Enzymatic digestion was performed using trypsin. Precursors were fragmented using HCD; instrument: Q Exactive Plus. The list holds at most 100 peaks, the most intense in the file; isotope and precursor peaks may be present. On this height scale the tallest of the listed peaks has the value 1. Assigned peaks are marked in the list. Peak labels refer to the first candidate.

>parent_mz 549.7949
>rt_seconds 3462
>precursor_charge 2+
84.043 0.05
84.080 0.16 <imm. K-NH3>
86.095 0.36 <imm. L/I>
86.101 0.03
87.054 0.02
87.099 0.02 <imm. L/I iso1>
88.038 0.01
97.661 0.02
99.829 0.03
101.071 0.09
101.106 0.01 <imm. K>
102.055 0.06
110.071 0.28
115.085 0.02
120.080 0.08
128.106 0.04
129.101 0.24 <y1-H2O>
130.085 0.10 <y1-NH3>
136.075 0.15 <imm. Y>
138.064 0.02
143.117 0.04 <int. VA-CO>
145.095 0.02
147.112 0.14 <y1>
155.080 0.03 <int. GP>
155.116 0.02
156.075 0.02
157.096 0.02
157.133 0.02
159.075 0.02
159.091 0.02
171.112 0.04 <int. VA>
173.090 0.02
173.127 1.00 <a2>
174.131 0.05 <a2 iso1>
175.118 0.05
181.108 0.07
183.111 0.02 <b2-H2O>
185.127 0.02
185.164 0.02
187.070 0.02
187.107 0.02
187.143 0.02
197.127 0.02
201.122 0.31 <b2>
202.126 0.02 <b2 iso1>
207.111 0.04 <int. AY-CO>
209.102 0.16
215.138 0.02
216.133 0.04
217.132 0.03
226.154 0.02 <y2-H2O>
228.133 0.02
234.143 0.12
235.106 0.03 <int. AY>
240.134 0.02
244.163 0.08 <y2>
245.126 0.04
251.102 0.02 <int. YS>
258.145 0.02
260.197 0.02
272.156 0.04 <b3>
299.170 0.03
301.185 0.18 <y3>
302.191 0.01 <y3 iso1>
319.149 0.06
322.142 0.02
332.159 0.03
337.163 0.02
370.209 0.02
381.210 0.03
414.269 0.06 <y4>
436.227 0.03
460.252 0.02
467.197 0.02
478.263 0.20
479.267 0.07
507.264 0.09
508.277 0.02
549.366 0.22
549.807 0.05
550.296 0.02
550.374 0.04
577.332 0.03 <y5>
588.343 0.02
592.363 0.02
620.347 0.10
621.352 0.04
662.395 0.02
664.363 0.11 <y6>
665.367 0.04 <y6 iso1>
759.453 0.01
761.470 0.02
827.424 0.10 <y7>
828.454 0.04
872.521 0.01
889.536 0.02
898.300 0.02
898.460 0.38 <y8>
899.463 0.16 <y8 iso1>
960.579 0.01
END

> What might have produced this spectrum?
TVAYSYLGPK
Match probability: 99%
Looks chimeric with: HAQVAIPFSK, charge 2, m/z 549.31; its peaks: 209.102 b2, 234.143 y2, 381.210 y3, 436.227 b4, 478.263 y4, 507.264 b5, 620.347 b6